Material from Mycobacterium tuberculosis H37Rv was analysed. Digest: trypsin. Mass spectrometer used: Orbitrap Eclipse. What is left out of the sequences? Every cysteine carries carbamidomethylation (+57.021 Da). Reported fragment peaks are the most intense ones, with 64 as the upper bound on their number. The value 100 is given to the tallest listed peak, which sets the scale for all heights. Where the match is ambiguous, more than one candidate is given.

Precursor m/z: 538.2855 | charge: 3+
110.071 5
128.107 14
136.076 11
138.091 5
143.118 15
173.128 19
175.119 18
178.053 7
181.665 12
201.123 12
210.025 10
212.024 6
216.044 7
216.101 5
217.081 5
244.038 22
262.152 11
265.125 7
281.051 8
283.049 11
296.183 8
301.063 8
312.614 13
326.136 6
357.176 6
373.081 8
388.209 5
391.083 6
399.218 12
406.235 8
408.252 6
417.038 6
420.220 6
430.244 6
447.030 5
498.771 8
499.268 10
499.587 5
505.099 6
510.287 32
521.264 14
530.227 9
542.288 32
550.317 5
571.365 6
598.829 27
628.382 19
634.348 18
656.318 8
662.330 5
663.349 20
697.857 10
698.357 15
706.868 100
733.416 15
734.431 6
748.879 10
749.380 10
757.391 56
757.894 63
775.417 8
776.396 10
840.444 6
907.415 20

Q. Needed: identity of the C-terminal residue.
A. R (arginine).

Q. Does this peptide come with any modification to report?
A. No modification to report.

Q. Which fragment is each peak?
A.
175.119	y1+
430.244	y7++
498.771	y8++
542.288	y9++
598.829	y10++
663.349	y11++
706.868	y12++
757.391	y13++
201.123	b2+
697.857	y12-H2O++
698.357	y12-NH3++
748.879	y13-NH3++
173.128	a2+
110.071	immonium H
499.268	y8++ isotope
749.380	y13-NH3++ isotope
757.894	y13++ isotope

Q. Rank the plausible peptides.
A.
* VTSELSHTQGELRR, very strong, 99%

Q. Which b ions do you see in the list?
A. b2.

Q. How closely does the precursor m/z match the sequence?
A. The expected m/z is 538.2849, making the error +1.1 ppm.

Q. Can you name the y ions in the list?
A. y1, y7, y8, y9, y10, y11, y12 and y13.

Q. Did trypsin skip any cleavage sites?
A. After R13; 1 in total.